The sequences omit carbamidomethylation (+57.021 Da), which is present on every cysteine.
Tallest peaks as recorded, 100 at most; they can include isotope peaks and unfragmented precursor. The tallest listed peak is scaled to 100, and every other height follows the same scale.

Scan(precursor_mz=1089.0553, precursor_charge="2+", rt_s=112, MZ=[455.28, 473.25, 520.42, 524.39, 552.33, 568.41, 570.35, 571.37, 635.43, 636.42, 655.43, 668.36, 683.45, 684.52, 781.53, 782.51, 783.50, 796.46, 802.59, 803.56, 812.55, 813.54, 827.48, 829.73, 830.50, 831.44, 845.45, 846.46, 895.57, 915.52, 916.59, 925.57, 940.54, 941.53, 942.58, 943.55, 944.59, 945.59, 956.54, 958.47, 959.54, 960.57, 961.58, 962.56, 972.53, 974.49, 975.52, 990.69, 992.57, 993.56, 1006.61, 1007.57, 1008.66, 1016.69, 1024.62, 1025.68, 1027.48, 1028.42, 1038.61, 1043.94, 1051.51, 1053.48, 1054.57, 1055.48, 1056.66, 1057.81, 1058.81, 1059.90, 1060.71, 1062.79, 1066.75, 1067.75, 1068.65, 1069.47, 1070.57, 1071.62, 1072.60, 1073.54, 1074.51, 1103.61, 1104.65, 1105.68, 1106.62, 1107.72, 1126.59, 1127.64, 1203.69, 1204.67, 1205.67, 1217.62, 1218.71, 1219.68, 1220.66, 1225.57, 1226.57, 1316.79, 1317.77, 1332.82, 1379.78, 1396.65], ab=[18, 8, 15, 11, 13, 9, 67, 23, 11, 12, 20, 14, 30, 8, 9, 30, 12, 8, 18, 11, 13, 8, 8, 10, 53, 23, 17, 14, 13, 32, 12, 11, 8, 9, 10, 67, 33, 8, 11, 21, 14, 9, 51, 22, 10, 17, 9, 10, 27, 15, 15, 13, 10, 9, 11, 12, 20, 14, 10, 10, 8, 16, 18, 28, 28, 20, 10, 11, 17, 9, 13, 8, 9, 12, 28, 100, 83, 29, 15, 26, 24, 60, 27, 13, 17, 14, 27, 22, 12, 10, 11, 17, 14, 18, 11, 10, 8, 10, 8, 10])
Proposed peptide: LGVEEGMELNP[Oxidation]PIFDLFLK
Certainty: tentative, 55%
Lower-ranked matches: LGVEEGMELNPP[Oxidation]IFDLFLK [doubtful, 15%]
Peak labels (first sequence): y4 520.42, y5 635.43, y6 782.51, y7 895.57, y8 992.57, y9 1105.68, y10 1219.68, y11 1332.82, y13++ 796.46, b8 845.45, b9 958.47, b8-H2O 827.48, b10-H2O 1054.57, b10-NH3 1055.48, y6 isotope 783.50, b9 isotope 959.54, y8 isotope 993.56, y9 isotope 1106.62, y10 isotope 1220.66

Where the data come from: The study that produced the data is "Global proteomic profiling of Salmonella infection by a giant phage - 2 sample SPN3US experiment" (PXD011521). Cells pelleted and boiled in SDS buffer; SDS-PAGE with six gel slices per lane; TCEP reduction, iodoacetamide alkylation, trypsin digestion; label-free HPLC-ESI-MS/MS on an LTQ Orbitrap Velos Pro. Cleaved with trypsin. Acquired on LTQ Orbitrap Velos. MS2 resolution: low (0.5 m/z tolerance).